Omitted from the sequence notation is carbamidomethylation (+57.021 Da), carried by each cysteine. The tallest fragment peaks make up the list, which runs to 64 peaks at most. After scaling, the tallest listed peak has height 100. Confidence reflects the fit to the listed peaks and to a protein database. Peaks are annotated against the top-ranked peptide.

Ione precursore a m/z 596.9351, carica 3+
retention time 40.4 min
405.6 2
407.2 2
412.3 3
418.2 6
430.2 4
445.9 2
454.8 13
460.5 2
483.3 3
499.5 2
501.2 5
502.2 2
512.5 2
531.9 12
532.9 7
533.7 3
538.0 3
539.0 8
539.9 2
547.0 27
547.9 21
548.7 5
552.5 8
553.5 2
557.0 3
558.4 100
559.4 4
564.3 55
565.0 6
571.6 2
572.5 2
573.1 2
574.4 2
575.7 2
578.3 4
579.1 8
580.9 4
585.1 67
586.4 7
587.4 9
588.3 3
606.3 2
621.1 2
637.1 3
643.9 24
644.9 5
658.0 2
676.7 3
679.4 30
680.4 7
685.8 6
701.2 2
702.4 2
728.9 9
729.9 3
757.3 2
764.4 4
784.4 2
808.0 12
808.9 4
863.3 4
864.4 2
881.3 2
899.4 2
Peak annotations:
mz,ion
547.0,y5
539.0,y10-98^2
564.3,precursor-98^3
Call: AGMQNLT(+79.97)EFIGSEPSK
Probability: 0.70
Next best: AGMQNLTEFIGS(+79.97)EPSK (0.20); anything else (0.10)
The peaks do not settle the modification site.
Protein match: POU domain, class 6, transcription factor 2 (Pou6f2, Q8BJI4) | Protein's organism: Mus musculus | Observed mass: 1787.783 Da

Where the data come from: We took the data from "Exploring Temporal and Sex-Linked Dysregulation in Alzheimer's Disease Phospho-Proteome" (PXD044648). Biological source: Mus musculus. Conditions of this sample: material: hippocampus; time: 9 months of age; extract: TiO2-enriched phosphopeptides. Digestion protease: trypsin. MS instrument: LTQ Orbitrap Elite | fragmentation: CID. Expect fragment mass errors of up to 0.5 m/z.